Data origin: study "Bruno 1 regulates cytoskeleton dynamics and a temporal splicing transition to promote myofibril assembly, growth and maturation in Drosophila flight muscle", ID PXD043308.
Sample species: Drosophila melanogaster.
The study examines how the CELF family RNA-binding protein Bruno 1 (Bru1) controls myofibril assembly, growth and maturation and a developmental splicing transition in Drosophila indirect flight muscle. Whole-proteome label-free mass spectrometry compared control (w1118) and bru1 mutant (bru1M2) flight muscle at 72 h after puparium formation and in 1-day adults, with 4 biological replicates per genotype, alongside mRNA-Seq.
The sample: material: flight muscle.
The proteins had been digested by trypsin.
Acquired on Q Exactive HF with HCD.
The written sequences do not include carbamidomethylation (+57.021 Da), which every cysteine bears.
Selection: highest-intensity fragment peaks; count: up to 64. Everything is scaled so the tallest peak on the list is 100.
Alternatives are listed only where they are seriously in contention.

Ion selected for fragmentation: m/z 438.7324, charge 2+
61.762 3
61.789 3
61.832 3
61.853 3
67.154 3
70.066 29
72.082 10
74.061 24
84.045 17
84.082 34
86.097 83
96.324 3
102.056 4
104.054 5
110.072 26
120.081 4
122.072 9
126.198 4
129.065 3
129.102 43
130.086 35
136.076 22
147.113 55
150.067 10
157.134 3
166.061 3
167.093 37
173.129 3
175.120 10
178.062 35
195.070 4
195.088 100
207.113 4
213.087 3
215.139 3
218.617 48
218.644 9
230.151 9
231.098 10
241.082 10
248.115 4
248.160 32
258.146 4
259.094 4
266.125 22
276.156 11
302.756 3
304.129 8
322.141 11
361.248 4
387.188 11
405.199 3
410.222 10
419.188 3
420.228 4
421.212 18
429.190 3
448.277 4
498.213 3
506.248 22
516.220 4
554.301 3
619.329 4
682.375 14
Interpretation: GHAYSITK
Probability correct: 99%
Other candidates: none close
PTMs: none | Theoretical neutral mass: 875.4501 Da | Precursor error: +0.1 ppm | Share of listed intensity explained: 63%
Identified fragments: 74.061 (immonium T); 84.082 (immonium K-NH3); 86.097 (immonium L/I); 110.072 (immonium H); 129.102 (y1-H2O); 130.086 (y1-NH3); 136.076 (immonium Y); 147.113 (y1); 167.093 (a2); 195.088 (b2); 215.139 (IT internal); 230.151 (y2-H2O); 248.115 (b3-H2O); 248.160 (y2); 266.125 (b3); 304.129 (AYS-H2O internal); 322.141 (AYS internal); 361.248 (y3); 410.222 (y7++); 429.190 (b4); 448.277 (y4); 498.213 (b5-H2O); 516.220 (b5); 682.375 (y6)